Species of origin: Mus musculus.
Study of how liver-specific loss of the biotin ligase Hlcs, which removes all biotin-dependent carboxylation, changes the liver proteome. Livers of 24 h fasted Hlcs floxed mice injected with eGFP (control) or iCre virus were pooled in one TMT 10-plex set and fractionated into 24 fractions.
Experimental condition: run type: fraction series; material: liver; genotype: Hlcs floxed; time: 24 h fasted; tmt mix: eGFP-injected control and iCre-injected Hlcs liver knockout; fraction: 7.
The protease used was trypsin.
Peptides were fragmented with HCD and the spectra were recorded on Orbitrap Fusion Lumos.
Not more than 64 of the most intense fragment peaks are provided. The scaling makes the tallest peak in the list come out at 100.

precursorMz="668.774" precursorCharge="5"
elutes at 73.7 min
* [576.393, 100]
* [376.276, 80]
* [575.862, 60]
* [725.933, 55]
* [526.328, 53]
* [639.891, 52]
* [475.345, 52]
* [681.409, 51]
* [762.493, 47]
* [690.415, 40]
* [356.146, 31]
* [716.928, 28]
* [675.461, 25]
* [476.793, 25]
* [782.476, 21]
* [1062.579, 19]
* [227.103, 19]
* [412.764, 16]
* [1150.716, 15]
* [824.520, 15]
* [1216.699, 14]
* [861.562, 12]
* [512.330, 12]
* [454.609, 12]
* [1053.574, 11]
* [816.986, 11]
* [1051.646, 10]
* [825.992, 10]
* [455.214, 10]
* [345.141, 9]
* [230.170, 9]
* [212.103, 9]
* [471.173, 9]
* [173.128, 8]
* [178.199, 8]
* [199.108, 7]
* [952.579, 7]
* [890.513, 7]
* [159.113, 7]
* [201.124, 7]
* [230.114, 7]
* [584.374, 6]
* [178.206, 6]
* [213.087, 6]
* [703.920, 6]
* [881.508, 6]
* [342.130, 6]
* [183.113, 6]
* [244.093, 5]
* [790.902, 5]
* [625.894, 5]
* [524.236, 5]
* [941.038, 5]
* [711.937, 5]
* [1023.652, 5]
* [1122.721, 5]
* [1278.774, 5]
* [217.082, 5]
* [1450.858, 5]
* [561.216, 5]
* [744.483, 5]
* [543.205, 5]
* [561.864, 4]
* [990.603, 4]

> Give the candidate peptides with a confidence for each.
[+229.1629]-RPLIDQVVQTALSETQDPEEVSVTVK[+229.1629]
How sure: high, 99%

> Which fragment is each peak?
173.128 internal LS-28, 183.113 internal LS-18, 199.108 internal PE-28, 201.124 internal LS, 212.103 internal QT-18, 213.087 internal DP, 217.082 internal SE, 227.103 internal PE, 230.114 internal QT, 230.170 tag ion, 244.093 internal DQ, 342.130 internal DPE, 345.141 internal TQD, 356.146 internal PEE, 376.276 y1, 412.764 b5^2+, 455.214 internal PEEV, 471.173 internal DPEE, 475.345 y2, 476.793 b6^2+, 526.328 b7^2+, 575.862 b8^2+, 576.393 y3, 639.891 b9^2+, 675.461 y4, 681.409 b10-18^2+, 690.415 b10^2+, 716.928 b11-18^2+, 725.933 b11^2+, 744.483 y5-18, 762.493 y5, 782.476 b12^2+, 816.986 b13-18^2+, 824.520 b5, 825.992 b13^2+, 861.562 y6, 881.508 b14-18^2+, 890.513 b14^2+, 941.038 b15^2+, 952.579 b6, 990.603 y7, 1023.652 a7, 1051.646 b7, 1053.574 b17-18^2+, 1062.579 b17^2+, 1122.721 a8, 1150.716 b8, 1216.699 y9, 1278.774 b9, 1450.858 b11

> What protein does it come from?
Clathrin heavy chain 1 (Cltc, Q68FD5), residues 968 to 993; number of other genes with the same peptide: 1.

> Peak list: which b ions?
b5, b6, b7, b8, b9, b10, b11, b12, b13, b14, b15 and b17.

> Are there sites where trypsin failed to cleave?
Count: 0.

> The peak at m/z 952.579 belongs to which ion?
The identity of the m/z 952.579 peak is b6: the first 6 residues (RPLIDQ), charge 1+.